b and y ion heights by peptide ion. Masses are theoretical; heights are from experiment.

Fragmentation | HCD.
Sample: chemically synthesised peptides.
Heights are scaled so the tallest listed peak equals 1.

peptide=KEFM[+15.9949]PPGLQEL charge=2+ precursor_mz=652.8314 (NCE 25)
BEGIN PEAKS
132.102 0.16 (y1)
258.145 0.03 (b2)
261.145 0.19 (y2)
373.681 0.01 (b6++)
389.203 0.12 (y3)
402.191 0.06 (b7++)
405.213 0.07 (b3)
458.733 0.19 (b8++)
502.287 0.01 (y4)
522.763 0.33 (b9++)
552.249 0.78 (b4)
559.309 0.01 (y5)
587.284 0.53 (b10++)
649.301 0.08 (b5)
656.361 0.10 (y6)
746.354 0.04 (b6)
753.414 1.00 (y7)
803.376 0.22 (b7)
900.450 0.04 (y8)
916.460 0.69 (b8)
1044.518 0.74 (b9)
1047.518 0.01 (y9)
1173.561 0.14 (b10)
END PEAKS

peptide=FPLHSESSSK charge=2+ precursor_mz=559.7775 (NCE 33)
BEGIN PEAKS
147.113 0.11 (y1)
234.145 0.09 (y2)
245.128 0.26 (b2)
321.177 0.03 (y3)
356.177 0.01 (b6++)
358.213 0.06 (b3)
381.175 0.33 (y7++)
399.693 0.01 (b7++)
408.209 0.09 (y4)
437.717 0.16 (y8++)
443.209 0.02 (b8++)
486.243 1.00 (y9++)
495.271 0.07 (b4)
537.251 0.07 (y5)
582.303 0.01 (b5)
624.284 0.39 (y6)
711.346 0.03 (b6)
761.342 0.53 (y7)
798.378 0.02 (b7)
874.427 0.33 (y8)
885.410 0.02 (b8)
971.479 0.11 (y9)
END PEAKS

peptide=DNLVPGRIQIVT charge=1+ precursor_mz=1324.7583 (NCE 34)
BEGIN PEAKS
230.077 0.16 (b2)
343.161 0.25 (b3)
442.230 0.06 (b4)
460.277 0.01 (y4)
539.282 0.01 (b5)
729.462 0.03 (y6)
752.405 0.14 (b7)
786.483 0.01 (y7)
865.489 0.04 (b8)
883.536 0.22 (y8)
982.604 0.06 (y9)
993.548 0.04 (b9)
1095.688 0.04 (y10)
1106.632 0.05 (b10)
1205.700 0.18 (b11)
1209.731 1.00 (y11)
END PEAKS

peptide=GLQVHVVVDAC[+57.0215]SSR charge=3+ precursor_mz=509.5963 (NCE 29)
BEGIN PEAKS
171.113 0.30 (b2)
175.119 0.26 (y1)
255.110 0.22 (y4++)
290.629 0.07 (y5++)
349.183 0.42 (y3)
509.214 0.30 (y4)
535.299 0.08 (b5)
565.275 0.28 (y10++)
580.251 0.62 (y5)
634.367 0.49 (b6)
678.838 0.32 (y12++)
695.278 1.00 (y6)
733.436 0.66 (b7)
794.346 0.53 (y7)
893.415 0.29 (y8)
947.531 0.19 (b9)
992.483 0.19 (y9)
END PEAKS

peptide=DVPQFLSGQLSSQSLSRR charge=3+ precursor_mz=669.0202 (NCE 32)
BEGIN PEAKS
175.119 0.05 (y1)
215.103 0.06 (b2)
460.749 0.01 (y8++)
517.291 0.01 (y9++)
609.831 0.11 (y11++)
653.347 0.32 (y12++)
709.889 0.38 (y13++)
783.423 1.00 (y14++)
847.453 0.30 (y15++)
895.979 0.52 (y16++)
945.513 0.01 (y17++)
END PEAKS

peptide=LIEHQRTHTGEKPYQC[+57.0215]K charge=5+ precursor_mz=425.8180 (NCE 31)
BEGIN PEAKS
147.113 0.36 (y1)
227.175 0.13 (b2)
307.143 0.34 (y2)
348.163 0.78 (y5++)
412.210 0.16 (y6++)
435.202 0.23 (y3)
505.242 0.33 (y8++)
544.935 0.49 (y13+++)
555.766 0.27 (y9++)
590.622 0.66 (y14+++)
598.265 0.38 (y4)
633.636 0.48 (y15+++)
695.318 1.00 (y5)
END PEAKS

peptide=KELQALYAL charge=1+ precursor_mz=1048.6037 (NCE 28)
BEGIN PEAKS
258.145 0.04 (b2)
371.229 0.07 (b3)
499.287 0.13 (b4)
570.325 0.38 (b5)
683.409 0.88 (b6)
846.472 1.00 (b7)
917.509 0.91 (b8)
END PEAKS

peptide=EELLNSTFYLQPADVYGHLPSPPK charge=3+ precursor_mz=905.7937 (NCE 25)
BEGIN PEAKS
147.113 0.04 (y1)
171.113 0.05 (y3++)
244.166 0.06 (y2)
259.092 1.00 (b2)
341.218 0.51 (y3)
372.177 0.99 (b3)
428.250 0.05 (y4)
485.261 0.18 (b4)
498.269 0.11 (y9++)
525.303 0.32 (y5)
547.803 0.06 (y10++)
599.304 0.13 (b5)
605.317 0.04 (y11++)
638.387 0.11 (y6)
686.336 0.12 (b6)
689.362 1.00 (y13++)
753.391 0.31 (y14++)
787.383 0.06 (b7)
809.933 0.36 (y15++)
832.468 0.15 (y8)
891.465 0.60 (y16++)
934.452 0.07 (b8)
964.999 0.62 (y17++)
995.531 0.19 (y9)
1015.523 0.39 (y18++)
1059.039 0.52 (y19++)
1094.599 0.09 (y10)
1116.060 0.88 (y20++)
1172.602 0.39 (y21++)
1209.626 0.13 (y11)
1210.599 0.07 (b10)
1229.144 0.12 (y22++)
1377.716 0.90 (y13)
1505.775 0.09 (y14)
1506.747 0.07 (b13)
1618.859 0.05 (y15)
END PEAKS

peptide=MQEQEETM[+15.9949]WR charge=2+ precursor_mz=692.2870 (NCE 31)
BEGIN PEAKS
175.119 0.38 (y1)
260.106 0.99 (b2)
361.198 0.21 (y2)
389.149 0.27 (b3)
508.234 0.19 (y3)
609.281 0.35 (y4)
738.324 0.48 (y5)
867.367 0.50 (y6)
995.425 0.45 (y7)
1124.468 1.00 (y8)
END PEAKS

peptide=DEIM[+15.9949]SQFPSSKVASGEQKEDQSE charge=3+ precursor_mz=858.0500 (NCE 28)
BEGIN PEAKS
148.060 0.19 (y1)
235.092 0.21 (y2)
245.077 0.77 (b2)
358.161 0.38 (b3)
505.196 0.24 (b4)
592.228 0.04 (b5)
607.221 0.05 (y5)
718.840 0.04 (b13++)
720.287 0.11 (b6)
735.316 0.11 (y6)
762.356 0.04 (b14++)
804.871 0.06 (y15++)
853.397 1.00 (y16++)
863.374 0.11 (y7)
867.355 0.18 (b7)
926.932 0.46 (y17++)
990.961 0.06 (y18++)
992.417 0.04 (y8)
1034.477 0.48 (y19++)
1049.438 0.08 (y9)
1107.995 0.35 (y20++)
1136.470 0.21 (y10)
1164.537 0.07 (y21++)
1169.529 0.06 (b21++)
1207.507 0.18 (y11)
1306.576 0.05 (y12)
END PEAKS

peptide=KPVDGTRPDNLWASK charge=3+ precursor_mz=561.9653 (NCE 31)
BEGIN PEAKS
147.113 0.22 (y1)
226.155 0.05 (b2)
234.145 0.15 (y2)
305.182 0.08 (y3)
440.250 0.06 (b4)
483.754 0.05 (b9++)
597.317 0.06 (b11++)
622.823 0.16 (y11++)
680.336 0.19 (y12++)
690.357 0.05 (b12++)
725.875 0.10 (b13++)
729.870 0.24 (y13++)
769.392 0.13 (b14++)
778.397 1.00 (y14++)
END PEAKS

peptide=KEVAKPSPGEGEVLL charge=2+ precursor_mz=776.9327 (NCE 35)
BEGIN PEAKS
132.102 0.04 (y1)
245.186 0.43 (y2)
258.145 0.15 (b2)
344.254 0.03 (y3)
357.213 0.25 (b3)
428.250 0.31 (b4)
512.277 0.09 (b10++)
540.788 0.12 (b11++)
556.345 0.39 (b5)
605.309 1.00 (b12++)
654.843 0.35 (b13++)
711.385 0.08 (b14++)
740.430 0.13 (b7)
813.435 0.15 (y8)
997.520 0.11 (y10)
1023.547 0.10 (b10)
1080.568 0.05 (b11)
1125.615 0.04 (y11)
1196.652 0.05 (y12)
1209.611 0.32 (b12)
1308.679 0.11 (b13)
END PEAKS